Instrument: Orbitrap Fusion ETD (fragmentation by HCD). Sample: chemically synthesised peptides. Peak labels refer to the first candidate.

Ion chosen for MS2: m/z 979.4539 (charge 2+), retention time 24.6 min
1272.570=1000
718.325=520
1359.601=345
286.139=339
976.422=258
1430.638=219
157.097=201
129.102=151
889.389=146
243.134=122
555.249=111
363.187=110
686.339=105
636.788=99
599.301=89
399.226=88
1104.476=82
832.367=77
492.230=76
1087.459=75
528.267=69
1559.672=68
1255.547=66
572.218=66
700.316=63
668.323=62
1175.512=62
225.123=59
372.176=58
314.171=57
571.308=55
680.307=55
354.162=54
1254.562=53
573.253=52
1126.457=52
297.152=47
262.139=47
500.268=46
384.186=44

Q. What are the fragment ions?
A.
- 262.14: y2
- 363.19: y3
- 492.23: y4
- 718.33: y6
- 832.37: y7
- 889.39: y8
- 976.42: y9
- 1104.48: y10
- 1175.51: y11
- 1272.57: y12
- 636.79: y12²⁺
- 1359.60: y13
- 680.31: y13²⁺
- 1430.64: y14
- 1559.67: y15
- 157.10: b2
- 286.14: b3
- 399.23: b4
- 528.27: b5
- 599.30: b6
- 686.34: b7
- 700.32: y6-H2O
- 1087.46: y10-NH3
- 1254.56: y12-H2O
- 1255.55: y12-NH3
- 668.32: b7-H2O
- 129.10: a2
- 500.27: a5
- 571.31: a6
- 225.12: int. EL-H2O
- 243.13: int. EL
- 297.15: int. PAQ
- 314.17: int. LEA
- 354.16: int. ELE-H2O
- 372.18: int. ELE
- 384.19: int. SPAQ
- 555.25: int. PAQSGN
- 572.22: int. PEETD

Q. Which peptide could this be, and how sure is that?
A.
* GVELEASPAQSGNPEETDK	secure

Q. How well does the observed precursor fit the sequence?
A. A theoretical m/z of 979.4529 puts the error at +1.0 ppm.

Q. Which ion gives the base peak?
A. m/z 1272.570 is due to y12, that is, the last 12 residues (PAQSGNPEETDK), charge 1+.

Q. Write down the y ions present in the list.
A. y2, y3, y4, y6, y7, y8, y9, y10, y11, y12, y13, y14 and y15.